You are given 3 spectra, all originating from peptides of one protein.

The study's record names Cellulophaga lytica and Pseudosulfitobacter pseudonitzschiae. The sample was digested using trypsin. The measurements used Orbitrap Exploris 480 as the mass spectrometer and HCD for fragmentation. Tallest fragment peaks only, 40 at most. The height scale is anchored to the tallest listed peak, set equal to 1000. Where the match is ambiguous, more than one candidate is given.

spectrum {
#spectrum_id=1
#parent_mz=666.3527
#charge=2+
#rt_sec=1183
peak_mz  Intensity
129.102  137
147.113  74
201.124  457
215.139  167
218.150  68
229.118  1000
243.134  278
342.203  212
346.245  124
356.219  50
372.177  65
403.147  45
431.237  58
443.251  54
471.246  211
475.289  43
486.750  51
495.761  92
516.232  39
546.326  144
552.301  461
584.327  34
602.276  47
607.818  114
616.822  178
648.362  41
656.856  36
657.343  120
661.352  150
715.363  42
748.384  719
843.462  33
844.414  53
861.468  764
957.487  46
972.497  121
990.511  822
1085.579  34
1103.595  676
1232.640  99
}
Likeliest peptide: VEIELSDAEKAK
Certainty: probable
Other possibilities: none
Fragment annotation: y1-H2O+ at 129.102; y1+ at 147.113; a2+ at 201.124; internal EI-CO at 215.139; y2+ at 218.150; b2+ at 229.118; internal EI at 243.134; b3+ at 342.203; y3+ at 346.245; internal IEL at 356.219; internal EIE at 372.177; internal SDAE at 403.147; y8++ at 431.237; a4+ at 443.251; b4+ at 471.246; y4+ at 475.289; y9-H2O++ at 486.750; y9++ at 495.761; y5+ at 546.326; y10++ at 552.301; b5+ at 584.327; y11-H2O++ at 607.818; y11++ at 616.822; y6+ at 661.352; y7+ at 748.384; y8-H2O+ at 843.462; y8+ at 861.468; y9-H2O+ at 972.497; y9+ at 990.511; y10-H2O+ at 1085.579; y10+ at 1103.595; y11+ at 1232.640

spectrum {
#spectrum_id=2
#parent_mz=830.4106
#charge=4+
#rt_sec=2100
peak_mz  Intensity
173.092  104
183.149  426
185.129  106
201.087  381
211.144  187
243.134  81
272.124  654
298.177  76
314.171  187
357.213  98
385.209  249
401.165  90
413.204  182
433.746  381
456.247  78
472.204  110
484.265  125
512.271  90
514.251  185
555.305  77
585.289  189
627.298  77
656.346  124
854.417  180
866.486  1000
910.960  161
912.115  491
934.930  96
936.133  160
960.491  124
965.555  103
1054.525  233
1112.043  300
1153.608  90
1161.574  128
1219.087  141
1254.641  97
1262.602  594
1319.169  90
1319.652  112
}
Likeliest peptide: AEALEAPISDVDGMVIGGHSDTGMVPLTAHATR
Certainty: confident
Other possibilities: none
Fragment annotation: a2+ at 173.092; internal PI-CO at 183.149; internal AL at 185.129; b2+ at 201.087; internal PI at 211.144; internal LE at 243.134; b3+ at 272.124; internal PIS at 298.177; internal EAL at 314.171; a4+ at 357.213; b4+ at 385.209; internal PISD at 413.204; y8++ at 433.746; y4+ at 484.265; internal PISDV at 512.271; b5+ at 514.251; y5+ at 555.305; b6+ at 585.289; internal PISDVD at 627.298; y6+ at 656.346; y17++ at 854.417; y8+ at 866.486; y18++ at 910.960; y27+++ at 912.115; y19++ at 960.491; y9+ at 965.555; y21++ at 1054.525; y22++ at 1112.043; y11+ at 1153.608; y23++ at 1161.574; y24++ at 1219.087; y25++ at 1262.602

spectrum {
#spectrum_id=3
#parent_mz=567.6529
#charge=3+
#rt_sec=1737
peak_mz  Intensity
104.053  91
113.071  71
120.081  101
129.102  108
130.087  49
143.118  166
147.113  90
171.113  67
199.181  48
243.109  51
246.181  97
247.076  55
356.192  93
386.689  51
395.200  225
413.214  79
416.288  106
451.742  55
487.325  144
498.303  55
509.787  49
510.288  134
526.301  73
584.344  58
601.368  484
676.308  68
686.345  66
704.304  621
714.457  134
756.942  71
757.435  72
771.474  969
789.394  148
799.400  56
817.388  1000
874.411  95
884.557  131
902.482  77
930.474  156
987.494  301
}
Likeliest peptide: GMTREELIGINAGIVK
Certainty: confident
Other possibilities: none
Fragment annotation: M immonium at 104.053; y1-H2O+ at 129.102; y1-NH3+ at 130.087; internal IG-CO at 143.118; y1+ at 147.113; internal IG at 171.113; internal NAG at 243.109; y2+ at 246.181; internal GINA at 356.192; y4+ at 416.288; y5+ at 487.325; y6-NH3+ at 584.344; y6+ at 601.368; a6+ at 676.308; b6+ at 704.304; y7+ at 714.457; y14++ at 756.942; y8+ at 771.474; a7+ at 789.394; b7+ at 817.388; y9+ at 884.557; a8+ at 902.482; b8+ at 930.474; b9+ at 987.494

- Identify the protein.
  Malate dehydrogenase (mdh, F0RGC3, Cellulophaga lytica).

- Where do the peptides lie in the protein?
  GMTREELIGINAGIVK (85-100), AEALEAPISDVDGMVIGGHSDTGMVPLTAHATR (157-189), VEIELSDAEKAK (280-291).

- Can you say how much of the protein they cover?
  A total of 61 of 308 residues (20%).